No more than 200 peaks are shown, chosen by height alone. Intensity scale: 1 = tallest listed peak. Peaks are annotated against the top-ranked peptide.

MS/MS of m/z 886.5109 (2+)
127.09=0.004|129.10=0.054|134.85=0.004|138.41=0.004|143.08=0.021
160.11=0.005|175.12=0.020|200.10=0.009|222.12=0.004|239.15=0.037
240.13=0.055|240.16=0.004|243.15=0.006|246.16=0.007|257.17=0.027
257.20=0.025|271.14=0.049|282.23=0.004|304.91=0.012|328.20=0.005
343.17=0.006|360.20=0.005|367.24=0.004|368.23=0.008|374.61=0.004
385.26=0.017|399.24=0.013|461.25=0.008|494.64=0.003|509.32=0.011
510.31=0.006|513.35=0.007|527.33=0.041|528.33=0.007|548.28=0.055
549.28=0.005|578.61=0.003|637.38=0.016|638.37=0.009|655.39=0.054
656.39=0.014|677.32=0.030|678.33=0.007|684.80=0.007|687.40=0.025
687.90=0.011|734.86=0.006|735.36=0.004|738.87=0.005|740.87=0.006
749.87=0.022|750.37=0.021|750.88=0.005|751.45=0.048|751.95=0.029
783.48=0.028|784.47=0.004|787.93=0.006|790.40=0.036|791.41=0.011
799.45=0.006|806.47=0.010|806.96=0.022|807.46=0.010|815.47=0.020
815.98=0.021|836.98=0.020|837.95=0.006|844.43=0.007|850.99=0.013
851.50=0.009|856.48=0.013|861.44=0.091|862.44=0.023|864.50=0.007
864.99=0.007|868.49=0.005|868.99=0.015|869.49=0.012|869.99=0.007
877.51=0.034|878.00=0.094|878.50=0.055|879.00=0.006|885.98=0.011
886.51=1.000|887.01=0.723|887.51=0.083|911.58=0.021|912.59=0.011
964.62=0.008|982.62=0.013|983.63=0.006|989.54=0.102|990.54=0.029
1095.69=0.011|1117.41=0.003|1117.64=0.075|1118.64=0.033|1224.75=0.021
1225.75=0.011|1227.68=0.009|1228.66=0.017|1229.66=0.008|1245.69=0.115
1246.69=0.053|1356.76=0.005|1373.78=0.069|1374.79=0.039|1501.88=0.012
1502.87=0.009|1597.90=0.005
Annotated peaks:
175.12,y1 +R
246.16,y2 +A
360.20,y3 +N
461.25,y4 +T
548.28,y5 +S
677.32,y6 +E
790.40,y7 +L
861.44,y8 +A
989.54,y9 +K
1117.64,y10 +K
1245.69,y11 +Q
1373.78,y12 +K
687.40,y12++
1501.88,y13 +K
751.45,y13++
815.47,y14++ +Q
850.99,y15++ +A
143.08,b2 +AA
271.14,b3 +Q
399.24,b4 +K
527.33,b5 +K
655.39,b6 +Q
783.48,b7 +K
911.58,b8 +K
982.62,b9 +A
1095.69,b10 +L
1224.75,b11 +E
1597.90,b15
799.45,b15++
343.17,y3-NH3
1227.68,y11-H2O
1228.66,y11-NH3
1356.76,y12-NH3
806.47,y14-H2O++
806.96,y14-NH3++
509.32,b5-H2O
637.38,b6-H2O
243.15,a3
877.51,prec-H2O++
878.00,prec-NH3++
886.51,prec++
200.10,internal AQ
257.20,internal KK
328.20,internal AQK
385.26,internal QKK
513.35,internal KKQK
528.33,b5 M+1
549.28,y5 M+1
656.39,b6 M+1
678.33,y6 M+1
687.90,y12++ M+1
751.95,y13++ M+1
791.41,y7 M+1
815.98,y14++ M+1
851.50,y15++ M+1
862.44,y8 M+1
878.50,prec-NH3++ M+1
879.00,prec-NH3++ M+2
887.01,prec++ M+1
887.51,prec++ M+2
912.59,b8 M+1
983.63,b9 M+1
990.54,y9 M+1
1118.64,y10 M+1
1225.75,b11 M+1
1229.66,y11-NH3 M+1
1246.69,y11 M+1
1374.79,y12 M+1
Likeliest peptide: AAQKKQKKALESTNAR
Match confidence: high
Monoisotopic mass: 1771.0064 Da; Matched intensity: 88%; Backbone bonds with an ion: 15 of 15; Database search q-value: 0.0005; Protein: Large ribosomal subunit protein eL30 (HERILL_LOCUS15231, A0A7R8Z0S0); Position in protein: 74-89; Species: Hermetia illucens; Neutral mass: 1771.007 Da; Residues the ladder does not order: none

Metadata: This sample is of Hermetia illucens origin. Conditions of this sample: material: whole larvae; time: fifth-instar larvae, 24 h after challenge; treatment: untreated control; extract: 8 M urea lysate, ultrafiltration filtrate (peptides). Undigested sample; no protease applied. Acquisition: HCD on Q Exactive HF-X.